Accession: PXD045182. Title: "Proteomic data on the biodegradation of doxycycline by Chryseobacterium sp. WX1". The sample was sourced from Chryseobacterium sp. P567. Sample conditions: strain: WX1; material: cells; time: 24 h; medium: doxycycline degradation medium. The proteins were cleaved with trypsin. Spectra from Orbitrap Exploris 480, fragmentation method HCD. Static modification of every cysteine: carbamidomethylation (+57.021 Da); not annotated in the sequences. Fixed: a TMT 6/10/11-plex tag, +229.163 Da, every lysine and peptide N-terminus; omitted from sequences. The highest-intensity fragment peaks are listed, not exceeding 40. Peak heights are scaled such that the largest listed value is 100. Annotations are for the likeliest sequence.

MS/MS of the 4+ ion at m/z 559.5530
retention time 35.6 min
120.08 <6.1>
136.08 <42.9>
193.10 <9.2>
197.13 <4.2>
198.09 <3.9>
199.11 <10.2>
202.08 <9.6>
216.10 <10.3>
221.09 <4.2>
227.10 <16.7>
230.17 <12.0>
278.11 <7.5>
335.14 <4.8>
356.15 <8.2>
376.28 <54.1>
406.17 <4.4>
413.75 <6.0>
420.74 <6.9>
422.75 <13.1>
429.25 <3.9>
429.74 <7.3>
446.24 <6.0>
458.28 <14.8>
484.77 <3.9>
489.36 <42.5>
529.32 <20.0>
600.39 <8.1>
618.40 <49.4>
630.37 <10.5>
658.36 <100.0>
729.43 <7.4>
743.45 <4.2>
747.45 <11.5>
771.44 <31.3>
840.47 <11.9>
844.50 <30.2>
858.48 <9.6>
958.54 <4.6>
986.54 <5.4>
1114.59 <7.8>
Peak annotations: immonium Y 136.08 | int GY-28 193.10 | int SQ-18 198.09 | int PE-28 199.11 | int SQ 216.10 | int GY 221.09 | int PE 227.10 | intact tag 230.17 | int YN 278.11 | int GYN 335.14 | int PEE 356.15 | y1 376.28 | int AGYN 406.17 | y5-18^2+ 413.75 | y5^2+ 422.75 | b2 458.28 | y2 489.36 | b3 529.32 | y3-18 600.39 | y3 618.40 | a4 630.37 | b4 658.36 | y4-18 729.43 | a5 743.45 | y4 747.45 | b5 771.44 | b6-18 840.47 | y5 844.50 | b6 858.48 | y6 958.54 | b7 986.54 | b9 1114.59
Rank 1: LDAELSQAGYNPEELK
ID confidence: very high
Runners-up: none close
Formula: C93[13C]8H161N21[15N]2O33
Matched intensity: 92%
Cleavages seen: 13 of 15
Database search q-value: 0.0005
Precursor neutral mass: 2234.183 Da
Residues the ladder does not order: L1-D2, A8-G9